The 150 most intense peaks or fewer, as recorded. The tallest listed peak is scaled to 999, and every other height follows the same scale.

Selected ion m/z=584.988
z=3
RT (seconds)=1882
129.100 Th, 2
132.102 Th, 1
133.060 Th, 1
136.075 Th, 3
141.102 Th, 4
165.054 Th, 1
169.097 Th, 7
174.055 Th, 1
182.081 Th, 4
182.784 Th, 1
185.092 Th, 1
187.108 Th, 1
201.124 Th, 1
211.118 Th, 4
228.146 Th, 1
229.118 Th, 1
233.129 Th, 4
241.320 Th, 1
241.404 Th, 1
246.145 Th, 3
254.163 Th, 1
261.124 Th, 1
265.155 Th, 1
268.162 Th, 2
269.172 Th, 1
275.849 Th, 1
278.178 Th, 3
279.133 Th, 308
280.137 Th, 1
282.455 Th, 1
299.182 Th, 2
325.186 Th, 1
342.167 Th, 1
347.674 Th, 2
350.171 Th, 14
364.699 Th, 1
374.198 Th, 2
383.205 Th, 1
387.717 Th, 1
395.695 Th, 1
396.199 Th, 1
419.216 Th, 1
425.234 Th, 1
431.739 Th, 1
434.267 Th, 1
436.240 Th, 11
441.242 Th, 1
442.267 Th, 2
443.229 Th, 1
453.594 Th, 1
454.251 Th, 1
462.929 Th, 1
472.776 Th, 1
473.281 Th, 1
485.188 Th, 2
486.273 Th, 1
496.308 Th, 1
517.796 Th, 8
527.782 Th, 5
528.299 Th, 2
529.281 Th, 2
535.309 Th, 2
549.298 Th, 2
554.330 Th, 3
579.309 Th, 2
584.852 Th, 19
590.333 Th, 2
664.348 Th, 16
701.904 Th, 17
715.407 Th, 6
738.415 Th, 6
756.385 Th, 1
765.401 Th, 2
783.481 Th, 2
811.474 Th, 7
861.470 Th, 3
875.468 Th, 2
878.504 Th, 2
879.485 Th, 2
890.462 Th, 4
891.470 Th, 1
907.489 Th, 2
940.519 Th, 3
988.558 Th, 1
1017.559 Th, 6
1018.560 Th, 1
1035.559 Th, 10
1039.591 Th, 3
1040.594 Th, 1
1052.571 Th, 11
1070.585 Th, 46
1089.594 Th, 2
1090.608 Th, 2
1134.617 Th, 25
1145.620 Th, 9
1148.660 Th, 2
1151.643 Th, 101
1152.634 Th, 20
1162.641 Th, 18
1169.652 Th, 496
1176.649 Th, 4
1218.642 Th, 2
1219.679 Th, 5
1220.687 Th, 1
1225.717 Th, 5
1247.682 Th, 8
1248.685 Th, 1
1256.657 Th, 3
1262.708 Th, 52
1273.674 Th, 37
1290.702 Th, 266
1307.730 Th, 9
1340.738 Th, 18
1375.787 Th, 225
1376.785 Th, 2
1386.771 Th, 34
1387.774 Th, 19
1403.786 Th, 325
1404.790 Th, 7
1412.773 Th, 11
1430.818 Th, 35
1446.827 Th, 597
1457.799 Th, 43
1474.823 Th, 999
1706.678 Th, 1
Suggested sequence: ARAHVETLRQQLAPY (highly likely)
Formula: C77H125N25O22 | Theoretical neutral mass: 1751.9431 Da | Cleavages seen: 13 of 14 | Source protein: Apolipoprotein A-I (APOA1, P15497) | Protein's organism: Bos taurus | Measured neutral mass: 1751.942 Da | Order taken from the database: A1-R2
Annotated peaks:
ion	m/z
immonium Y	136.075
int(AP-CO)	141.102
int(AP)	169.097
y1	182.081
int(VE-CO)	201.124
b2-NH3	211.118
b2	228.146
int(VE)	229.118
y2-H2O	261.124
b5 2+	268.162
y2	279.133
y2 isotope	280.137
b3	299.182
y3	350.171
b7-H2O 2+	374.198
b7 2+	383.205
b4-NH3	419.216
b4	436.240
int(QQLA)	441.242
y8-NH3 2+	486.273
b9 2+	517.796
b5	535.309
parent-NH3 3+	579.309
b6	664.348
b7	765.401
y7	875.468
y8	988.558
b9-NH3	1017.559
b9-NH3 isotope	1018.560
y9	1089.594
b10-NH3	1145.620
b10	1162.641
y10	1218.642
a11	1262.708
b11-NH3	1273.674
b11	1290.702
a12	1375.787
a12 isotope	1376.785
b12	1403.786
b12 isotope	1404.790
a13	1446.827
b13-NH3	1457.799
b13	1474.823

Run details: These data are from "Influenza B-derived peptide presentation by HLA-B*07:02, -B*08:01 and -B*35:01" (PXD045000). The sample analysed here came from Homo sapiens. Experimental condition: strain: C1R.B*07:02; material: B-lymphoblastoid cells; genotype: transfected with HLA-B*07:02; treatment: uninfected; extract: HLA class I peptides immunopurified with W6/32 antibody; fraction: pool 7. The workflow contained no protease digestion step. These spectra were measured on Q Exactive.